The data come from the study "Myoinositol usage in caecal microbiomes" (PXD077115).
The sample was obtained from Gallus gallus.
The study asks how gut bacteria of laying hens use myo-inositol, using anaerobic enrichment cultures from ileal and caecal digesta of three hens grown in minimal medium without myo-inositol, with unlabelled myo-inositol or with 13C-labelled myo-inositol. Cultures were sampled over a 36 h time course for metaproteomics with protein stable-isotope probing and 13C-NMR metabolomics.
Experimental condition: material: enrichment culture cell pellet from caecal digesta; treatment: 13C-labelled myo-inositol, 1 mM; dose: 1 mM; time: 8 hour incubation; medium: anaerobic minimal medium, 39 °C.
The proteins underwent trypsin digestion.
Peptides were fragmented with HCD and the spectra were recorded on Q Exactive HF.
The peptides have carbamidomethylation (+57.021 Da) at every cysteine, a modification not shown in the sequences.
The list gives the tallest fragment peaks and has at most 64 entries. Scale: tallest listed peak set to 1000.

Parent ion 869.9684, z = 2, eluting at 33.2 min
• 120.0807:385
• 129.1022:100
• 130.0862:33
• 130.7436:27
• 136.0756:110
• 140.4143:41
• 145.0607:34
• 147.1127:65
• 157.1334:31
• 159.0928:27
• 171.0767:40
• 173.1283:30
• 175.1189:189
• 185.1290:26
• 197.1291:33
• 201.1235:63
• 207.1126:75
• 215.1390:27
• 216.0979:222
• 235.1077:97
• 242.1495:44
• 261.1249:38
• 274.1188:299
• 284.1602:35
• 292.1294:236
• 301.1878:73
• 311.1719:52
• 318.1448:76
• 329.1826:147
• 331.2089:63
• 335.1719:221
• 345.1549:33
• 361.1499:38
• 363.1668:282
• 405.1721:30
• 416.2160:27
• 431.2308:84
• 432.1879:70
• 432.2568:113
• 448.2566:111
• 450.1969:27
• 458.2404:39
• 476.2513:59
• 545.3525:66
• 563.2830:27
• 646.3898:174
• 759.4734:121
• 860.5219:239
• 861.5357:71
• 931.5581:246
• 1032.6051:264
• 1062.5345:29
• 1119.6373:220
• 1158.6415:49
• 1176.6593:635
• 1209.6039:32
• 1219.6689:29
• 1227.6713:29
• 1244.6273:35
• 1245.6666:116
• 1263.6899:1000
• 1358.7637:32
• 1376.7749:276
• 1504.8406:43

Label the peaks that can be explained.
y1 175.1189, y3 331.2089, y4 432.2568, y6 646.3898, y7 759.4734, y8 860.5219, y9 931.5581, y10 1032.6051, y11 1119.6373, y12 1176.6593, y13 1263.6899, y14 1376.7749, y16 1504.8406, b2 235.1077, b3 292.1294, b4 363.1668, b5 476.2513, b6 563.2830, y12-18 1158.6415, y14-18 1358.7637, b3-18 274.1188, b4-18 345.1549, b5-18 458.2404, a2 207.1126, a4 335.1719, a5 448.2566, int(SG) 145.0607, int(AL-28) 157.1334, int(LS-28) 173.1283, int(AL) 185.1290, int(TL-18) 197.1291, int(LS) 201.1235, int(TL) 215.1390, int(SGA) 216.0979, int(GAL) 242.1495, int(SGAL) 329.1826, imm F 120.0807

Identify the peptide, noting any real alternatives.
FSGALSGSTATLTITGVR (confidence 0.99)

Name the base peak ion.
m/z 1263.6899 is due to y13, that is, the last 13 residues (SGSTATLTITGVR), charge 1+.

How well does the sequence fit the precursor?
m/z (calc) = 869.9703; error = -2.2 ppm.

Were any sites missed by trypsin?
There are none.

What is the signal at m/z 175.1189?
The ion y1 gives the peak at m/z 175.1189; it corresponds to the last residue (R), charge 1+.